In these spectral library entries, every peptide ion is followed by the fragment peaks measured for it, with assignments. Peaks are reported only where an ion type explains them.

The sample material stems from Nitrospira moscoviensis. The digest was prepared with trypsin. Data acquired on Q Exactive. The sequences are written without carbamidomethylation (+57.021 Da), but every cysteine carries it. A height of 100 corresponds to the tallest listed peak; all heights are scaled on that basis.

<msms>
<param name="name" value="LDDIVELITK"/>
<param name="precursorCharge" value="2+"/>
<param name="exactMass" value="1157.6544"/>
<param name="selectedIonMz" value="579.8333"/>
<mz>84.045 84.081 86.097 88.039 129.102 130.085 147.112 201.123 229.117 248.160 342.200 344.142 361.241 603.364 702.437 815.533</mz>
<rel>4 14 100 4 29 10 15 22 20 14 11 24 6 6 12 4</rel>
<ion>"imm. E-H2O" "imm. K-NH3" "imm. L/I" "imm. D" "y1-H2O" "y1-NH3" "y1" "a2" "b2" "y2" "internal-IVE" "b3" "y3" "y5" "y6" "y7"</ion>
</msms>
ID confidence: 0.99